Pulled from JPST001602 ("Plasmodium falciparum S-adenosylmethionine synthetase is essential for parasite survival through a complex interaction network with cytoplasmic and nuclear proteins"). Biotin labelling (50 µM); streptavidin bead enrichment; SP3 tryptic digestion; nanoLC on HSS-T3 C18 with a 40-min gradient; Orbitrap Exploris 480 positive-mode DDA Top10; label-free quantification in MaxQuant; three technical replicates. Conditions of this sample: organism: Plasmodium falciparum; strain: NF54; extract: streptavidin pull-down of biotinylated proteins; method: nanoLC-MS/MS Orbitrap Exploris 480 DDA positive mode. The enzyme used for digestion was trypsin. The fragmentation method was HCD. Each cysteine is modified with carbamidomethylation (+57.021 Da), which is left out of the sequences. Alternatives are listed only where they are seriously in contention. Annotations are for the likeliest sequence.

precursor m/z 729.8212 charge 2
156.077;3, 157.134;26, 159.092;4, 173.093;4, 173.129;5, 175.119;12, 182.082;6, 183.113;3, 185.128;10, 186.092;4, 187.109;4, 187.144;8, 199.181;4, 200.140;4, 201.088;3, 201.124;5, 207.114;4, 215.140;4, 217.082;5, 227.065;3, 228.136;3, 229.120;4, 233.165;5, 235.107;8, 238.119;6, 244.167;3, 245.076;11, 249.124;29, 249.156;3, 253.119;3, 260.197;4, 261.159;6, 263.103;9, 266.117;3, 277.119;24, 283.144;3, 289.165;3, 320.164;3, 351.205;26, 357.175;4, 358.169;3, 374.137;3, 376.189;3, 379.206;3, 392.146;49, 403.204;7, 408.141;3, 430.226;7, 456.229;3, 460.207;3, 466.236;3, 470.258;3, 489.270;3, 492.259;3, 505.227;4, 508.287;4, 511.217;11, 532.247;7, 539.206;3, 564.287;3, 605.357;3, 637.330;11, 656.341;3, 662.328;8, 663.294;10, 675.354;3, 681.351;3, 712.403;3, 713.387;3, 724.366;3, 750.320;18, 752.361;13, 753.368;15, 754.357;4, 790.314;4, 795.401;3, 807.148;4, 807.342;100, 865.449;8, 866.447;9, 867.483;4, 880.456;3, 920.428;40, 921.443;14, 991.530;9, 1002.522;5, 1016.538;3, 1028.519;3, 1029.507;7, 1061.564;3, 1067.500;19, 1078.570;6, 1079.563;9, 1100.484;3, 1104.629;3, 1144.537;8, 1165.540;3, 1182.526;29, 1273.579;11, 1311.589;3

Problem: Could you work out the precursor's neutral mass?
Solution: M = (m/z − 1.00728) × 2 = 1457.628 Da.

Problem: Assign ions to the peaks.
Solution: 175.119 -> y1, 217.082 -> ED-28 internal, 227.065 -> ED-18 internal, 233.165 -> FL-28 internal, 235.107 -> DF-28 internal, 245.076 -> ED internal, 249.124 -> a2, 261.159 -> FL internal, 263.103 -> DF internal, 277.119 -> b2, 289.165 -> y2, 374.137 -> b3-18, 376.189 -> DFL internal, 392.146 -> b3, 403.204 -> y3, 505.227 -> EDFL internal, 511.217 -> a4, 532.247 -> y4, 539.206 -> b4, 663.294 -> y5, 750.320 -> y6, 790.314 -> y7-17, 807.342 -> y7, 920.428 -> y8, 1067.500 -> y9, 1182.526 -> y10

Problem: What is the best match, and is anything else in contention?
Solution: {"FEDFLGSMENNR": "99%"}

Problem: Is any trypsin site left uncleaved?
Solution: Missed sites: 0.